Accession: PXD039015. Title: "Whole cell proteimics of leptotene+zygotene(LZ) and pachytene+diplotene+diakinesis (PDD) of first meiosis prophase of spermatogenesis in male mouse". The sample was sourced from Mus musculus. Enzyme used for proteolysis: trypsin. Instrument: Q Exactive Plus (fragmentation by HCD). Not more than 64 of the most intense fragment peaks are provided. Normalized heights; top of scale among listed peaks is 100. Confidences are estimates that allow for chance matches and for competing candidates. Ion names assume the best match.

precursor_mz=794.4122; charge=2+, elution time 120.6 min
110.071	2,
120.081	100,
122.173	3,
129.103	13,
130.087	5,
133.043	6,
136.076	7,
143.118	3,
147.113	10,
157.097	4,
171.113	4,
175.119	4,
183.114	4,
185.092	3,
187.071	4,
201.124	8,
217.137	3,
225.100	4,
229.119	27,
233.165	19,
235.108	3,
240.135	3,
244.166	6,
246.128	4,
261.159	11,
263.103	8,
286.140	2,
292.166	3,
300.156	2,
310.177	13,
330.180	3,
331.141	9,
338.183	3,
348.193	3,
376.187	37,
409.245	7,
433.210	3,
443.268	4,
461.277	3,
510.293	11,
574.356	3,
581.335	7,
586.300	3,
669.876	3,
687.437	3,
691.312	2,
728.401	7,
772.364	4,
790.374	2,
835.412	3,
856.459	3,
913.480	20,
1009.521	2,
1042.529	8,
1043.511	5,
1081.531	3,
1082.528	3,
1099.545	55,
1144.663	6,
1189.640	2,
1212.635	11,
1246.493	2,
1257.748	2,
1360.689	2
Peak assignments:
120.081,Imm-F
1099.545,y10
376.187,b3
229.119,b2
913.480,y8
233.165,int FL-CO
310.177,y2
129.103,y1-H2O
261.159,int FL
510.293,y4
1212.635,y11
147.113,y1
201.124,a2
1042.529,y9
263.103,int DF
136.076,Imm-Y
581.335,y5
728.401,y6
409.245,y3
130.087,y1-NH3
187.071,int GE
171.113,int LG
433.210,int DFLG
856.459,y7
235.108,int DF-CO
1082.528,y10-NH3
348.193,a3
143.118,int LG-CO
1081.531,y10-H2O
292.166,y2-H2O
300.156,int LGE
Suggested sequence: LDFLGEGQFATVYK
Confidence: 99%
Mass error: +7.4 ppm; Matched intensity: 78%; Bonds covered: 12 of 13; From protein: Cyclin-dependent kinase 7 (Cdk7, Q03147); Position in protein: 15-28; Protein's organism: Mus musculus; Neutral mass: 1586.810 Da